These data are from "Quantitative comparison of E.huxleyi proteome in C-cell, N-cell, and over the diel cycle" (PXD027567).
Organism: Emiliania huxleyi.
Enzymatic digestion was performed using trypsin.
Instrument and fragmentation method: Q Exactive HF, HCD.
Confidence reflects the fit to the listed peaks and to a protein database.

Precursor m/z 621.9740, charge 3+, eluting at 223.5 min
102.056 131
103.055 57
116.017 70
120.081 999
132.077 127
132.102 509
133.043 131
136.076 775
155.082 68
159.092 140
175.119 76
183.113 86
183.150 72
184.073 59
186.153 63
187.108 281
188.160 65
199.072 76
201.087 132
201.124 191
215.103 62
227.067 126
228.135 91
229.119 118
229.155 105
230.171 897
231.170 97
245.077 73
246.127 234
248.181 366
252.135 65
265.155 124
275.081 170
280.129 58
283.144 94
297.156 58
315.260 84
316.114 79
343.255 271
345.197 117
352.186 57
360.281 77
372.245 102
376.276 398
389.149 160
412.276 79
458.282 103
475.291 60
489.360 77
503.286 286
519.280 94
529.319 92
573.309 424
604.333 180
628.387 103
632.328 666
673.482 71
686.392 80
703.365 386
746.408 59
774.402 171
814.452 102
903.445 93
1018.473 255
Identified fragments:
y1 132.102
y2 231.170
b1 343.255
b2 503.286
b3 632.328
b4 703.365
b5 774.402
b6 903.445
b7 1018.473
a1 315.260
a2 475.291
a3 604.333
a5 746.408
internal AED 316.114
internal C(cam)ID 389.149
imm E 102.056
imm C(cam) 133.043
tag ion 230.171
Match: (tmt)-LC(cam)EAAEDLNC(cam)IDVL
Chance of being right: 99%
Modifications: a TMT 6/10/11-plex tag on the N-terminus, carbamidomethylation on C2 and carbamidomethylation on C10
Chemical formula: C75[13C]4H131N18[15N]O28S2
Precursor mass error: +2.4 ppm
Share of listed intensity explained: 39%
Cleavages seen: 9 of 13